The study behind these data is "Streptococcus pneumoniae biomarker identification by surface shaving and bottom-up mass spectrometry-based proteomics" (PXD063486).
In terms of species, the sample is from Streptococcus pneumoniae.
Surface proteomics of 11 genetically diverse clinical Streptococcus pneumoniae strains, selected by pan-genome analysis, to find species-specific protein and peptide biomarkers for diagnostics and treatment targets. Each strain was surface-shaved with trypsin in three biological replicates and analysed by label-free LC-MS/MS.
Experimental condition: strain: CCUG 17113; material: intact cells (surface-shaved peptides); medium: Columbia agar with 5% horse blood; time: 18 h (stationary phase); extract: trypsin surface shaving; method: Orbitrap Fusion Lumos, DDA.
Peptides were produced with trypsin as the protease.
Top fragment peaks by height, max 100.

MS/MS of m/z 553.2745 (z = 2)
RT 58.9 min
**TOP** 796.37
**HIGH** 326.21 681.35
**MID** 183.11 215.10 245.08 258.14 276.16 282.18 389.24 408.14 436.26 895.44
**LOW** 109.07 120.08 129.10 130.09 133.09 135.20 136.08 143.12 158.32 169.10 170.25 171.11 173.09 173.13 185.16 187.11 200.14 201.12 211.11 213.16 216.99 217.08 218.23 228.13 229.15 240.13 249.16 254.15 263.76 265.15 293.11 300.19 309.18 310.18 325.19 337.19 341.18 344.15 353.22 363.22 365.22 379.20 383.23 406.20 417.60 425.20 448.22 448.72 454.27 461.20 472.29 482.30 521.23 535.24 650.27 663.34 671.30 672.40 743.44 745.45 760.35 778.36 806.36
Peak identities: {"276.16": "y2", "389.24": "y3", "681.35": "y5", "796.37": "y6", "895.44": "y7", "448.22": "y7^2", "211.11": "b2", "310.18": "b3", "425.20": "b4", "129.10": "y1-H2O", "130.09": "y1-NH3", "258.14": "y2-H2O", "663.34": "y5-H2O", "778.36": "y6-H2O", "183.11": "a2", "282.18": "a3", "187.11": "internal VD-CO", "215.10": "internal VD", "217.08": "internal DE-CO", "245.08": "internal DE", "293.11": "internal EY", "344.15": "internal VDE", "406.20": "internal EYI", "408.14": "internal DEY", "521.23": "internal DEYI", "535.24": "internal EYIE", "136.08": "Y immonium"}
Candidates:
#1 [-17.0265]-QVVDEYIEK, 99%
Modifications: cyclisation to pyroglutamate on the N-terminus
Molecular formula: C50H76N10O18
Explained intensity: 67%
Cleavages seen: 5 of 8
Neutral mass: 1104.534 Da